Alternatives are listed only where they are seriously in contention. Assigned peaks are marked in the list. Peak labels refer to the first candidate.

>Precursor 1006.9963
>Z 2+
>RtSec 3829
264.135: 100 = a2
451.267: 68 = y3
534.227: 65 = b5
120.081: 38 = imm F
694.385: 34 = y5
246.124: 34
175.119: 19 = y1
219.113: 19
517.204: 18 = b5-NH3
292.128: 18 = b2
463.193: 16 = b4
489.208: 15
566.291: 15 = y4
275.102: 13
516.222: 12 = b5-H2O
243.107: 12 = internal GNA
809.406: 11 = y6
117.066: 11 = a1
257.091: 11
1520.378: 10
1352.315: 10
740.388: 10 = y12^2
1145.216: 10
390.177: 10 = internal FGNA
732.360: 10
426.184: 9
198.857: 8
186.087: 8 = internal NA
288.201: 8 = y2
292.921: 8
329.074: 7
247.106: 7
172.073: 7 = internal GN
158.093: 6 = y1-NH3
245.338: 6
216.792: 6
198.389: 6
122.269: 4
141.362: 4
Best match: [Carbamidomethyl]-SFGNALGNC[Carbamidomethyl]ILDKDYLR 0.70
Precursor neutral mass: 2011.978 Da

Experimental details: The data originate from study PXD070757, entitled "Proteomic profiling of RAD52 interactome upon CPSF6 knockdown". Source organism: Homo sapiens. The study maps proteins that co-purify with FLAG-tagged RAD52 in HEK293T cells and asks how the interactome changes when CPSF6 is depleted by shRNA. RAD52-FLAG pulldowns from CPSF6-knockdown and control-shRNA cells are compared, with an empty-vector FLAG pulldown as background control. The sample: strain: HEK293T; material: cells; genotype: control shRNA; treatment: RAD52-FLAG bait; extract: anti-FLAG immunoprecipitation. Proteins were subjected to digestion with trypsin. Recorded with HCD fragmentation (instrument: Q Exactive).